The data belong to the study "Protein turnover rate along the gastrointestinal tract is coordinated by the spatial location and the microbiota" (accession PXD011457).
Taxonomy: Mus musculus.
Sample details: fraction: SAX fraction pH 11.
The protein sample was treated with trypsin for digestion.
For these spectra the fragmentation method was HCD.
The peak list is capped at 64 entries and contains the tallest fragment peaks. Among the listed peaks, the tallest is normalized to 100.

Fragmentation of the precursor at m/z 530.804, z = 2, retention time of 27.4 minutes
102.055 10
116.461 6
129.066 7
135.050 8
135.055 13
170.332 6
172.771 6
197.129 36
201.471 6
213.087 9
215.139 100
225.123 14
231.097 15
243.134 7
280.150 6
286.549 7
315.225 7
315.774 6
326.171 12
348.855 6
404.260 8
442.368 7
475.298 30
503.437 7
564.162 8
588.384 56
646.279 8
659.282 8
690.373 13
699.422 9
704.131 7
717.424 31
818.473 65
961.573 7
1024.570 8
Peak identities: y3 at 404.260; y4 at 475.298; y5 at 588.384; y6 at 717.424; y7 at 818.473; b2 at 243.134; b2-H2O at 225.123; b3-H2O at 326.171; a1 at 102.055; a2 at 215.139; int. TE-H2O at 213.087; int. TE at 231.097
Best match: ELTELARTK (confidence 99%)
Chemical formula: C45H81N13O16; Calculated monoisotopic mass: 1059.5924 Da; Cleavages seen: 5 of 8; Order not shown by the fragments: E1-L2, R7-K9